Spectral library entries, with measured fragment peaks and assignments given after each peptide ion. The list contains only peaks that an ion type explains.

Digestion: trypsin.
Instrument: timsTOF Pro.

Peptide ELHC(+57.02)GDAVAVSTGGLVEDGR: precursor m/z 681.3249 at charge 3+
802.4045;100 [y8]
953.4107;89 [b9]
783.3075;78 [b7]
990.4852;64 [y10]
882.3746;57 [b8]
575.2764;46 [y5]
903.4501;43 [y9]
745.3850;34 [y7]
712.2730;28 [b6]
476.2074;21 [y4]
688.3588;17 [y6]
765.2928;15 [b7-H2O]
1089.5514;14 [y11]
935.4048;10 [b9-H2O]
755.3091;8 [a7]
885.4500;8 [y9-H2O]
380.1933;7 [b3]
1052.4832;7 [b10]
441.6910;5 [b8²⁺]
864.3614;4 [b8-H2O]
540.2281;4 [b4]
470.1453;4 [HC(+57.02)GD internal]
677.8008;4 [b14²⁺]
579.2282;4 [b5-H2O]
972.4650;3 [y10-H2O]
215.1363;3 [a2]
925.4198;3 [b19-H2O²⁺]
694.2526;3 [b6-H2O]
570.2623;3 [b11²⁺]
Confidence in the match: secure, 99%